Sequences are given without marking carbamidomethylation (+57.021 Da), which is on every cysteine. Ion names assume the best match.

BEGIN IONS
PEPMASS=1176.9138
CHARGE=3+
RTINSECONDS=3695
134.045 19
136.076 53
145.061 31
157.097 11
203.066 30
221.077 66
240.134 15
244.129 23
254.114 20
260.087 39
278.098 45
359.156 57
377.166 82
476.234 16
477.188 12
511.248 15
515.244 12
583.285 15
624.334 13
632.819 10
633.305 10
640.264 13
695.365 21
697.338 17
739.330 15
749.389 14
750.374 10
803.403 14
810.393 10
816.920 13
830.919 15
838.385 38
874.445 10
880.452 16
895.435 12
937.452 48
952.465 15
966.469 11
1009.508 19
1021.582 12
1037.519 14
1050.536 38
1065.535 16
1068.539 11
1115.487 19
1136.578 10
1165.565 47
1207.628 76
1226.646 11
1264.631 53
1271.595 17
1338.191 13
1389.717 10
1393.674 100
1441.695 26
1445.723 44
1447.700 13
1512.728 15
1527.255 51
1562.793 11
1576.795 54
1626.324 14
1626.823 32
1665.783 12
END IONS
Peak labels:
y1	134.045
y2	221.077
y3	278.098
y4	377.166
y5	476.234
y10	1115.487
y11	1271.595
y13	1441.695
y14	1512.728
y21++	1068.539
b5	515.244
b7	838.385
b8	937.452
b9	1050.536
b10	1165.565
b10++	583.285
b11	1264.631
b11++	632.819
b12	1393.674
b12++	697.338
b18++	952.465
b23++	1207.628
b27++	1445.723
b28++	1527.255
b29++	1576.795
b30++	1626.324
y2-H2O	203.066
y3-H2O	260.087
y4-H2O	359.156
a7	810.393
GS internal	145.061
VG internal	157.097
PAA internal	240.134
VGS internal	244.129
PSSPAA internal	511.248
PYTDY internal	640.264
PYTDYV internal	739.330
immonium Y	136.076
b30++ 13C	1626.823
Call: ASEQVWHVLDVEPSSPAALAGLRPYTDYVVGSD
Reliability: secure, 99%
PTMs: none
Calculated mass: 3527.7209 Da
Mass error: -0.4 ppm
Bond coverage: 18 of 32
From protein: Golgi reassembly-stacking protein 1 (GORASP1, Q9BQQ3)
Position in protein: 108-140
Neutral mass: 3527.720 Da
Residues the ladder does not order: A1-V5, W6-H7, P13-A18, G21-L22, P24-D27

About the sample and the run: The specimen is from Homo sapiens. The fragmentation method was HCD.